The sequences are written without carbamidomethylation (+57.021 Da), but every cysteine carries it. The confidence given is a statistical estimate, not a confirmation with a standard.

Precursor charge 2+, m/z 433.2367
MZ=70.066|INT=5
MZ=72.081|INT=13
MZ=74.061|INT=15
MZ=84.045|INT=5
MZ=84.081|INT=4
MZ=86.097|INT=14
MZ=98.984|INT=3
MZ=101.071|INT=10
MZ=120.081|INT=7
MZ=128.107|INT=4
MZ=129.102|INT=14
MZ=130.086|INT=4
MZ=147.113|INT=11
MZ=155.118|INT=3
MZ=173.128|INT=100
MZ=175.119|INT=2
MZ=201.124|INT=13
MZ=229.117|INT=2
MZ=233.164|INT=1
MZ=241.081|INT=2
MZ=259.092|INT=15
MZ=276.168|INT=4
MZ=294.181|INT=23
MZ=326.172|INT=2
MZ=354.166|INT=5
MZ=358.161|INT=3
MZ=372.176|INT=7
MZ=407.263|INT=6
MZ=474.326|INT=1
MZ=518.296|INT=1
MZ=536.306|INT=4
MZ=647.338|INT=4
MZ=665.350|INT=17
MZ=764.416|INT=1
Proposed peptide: TVEEIFK
Certainty: firm, 99%
Molecular formula: C40H64N8O13
Calculated mass: 864.4593 Da
Precursor error: -0.5 ppm
Intensity explained: 90%
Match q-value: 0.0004
Ions assigned:
173.128 a2
294.181 y2
665.350 y5
74.061 a1
259.092 int. EE
129.102 y1-18
86.097 Imm-L/I
201.124 b2
72.081 Imm-V
147.113 y1
120.081 Imm-F
372.176 int. EEI
407.263 y3
354.166 int. EEI-18
84.045 Imm-E-18
84.081 Imm-K-17
536.306 y4
130.086 y1-17
647.338 y5-18
276.168 y2-18
358.161 int. VEE
229.117 int. VE
241.081 int. EE-18
518.296 y4-18
764.416 y6

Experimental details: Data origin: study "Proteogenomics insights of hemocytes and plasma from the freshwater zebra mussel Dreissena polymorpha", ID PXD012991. The sample was obtained from Dreissena polymorpha. The proteins had been digested by trypsin. The instrument used was Q Exactive.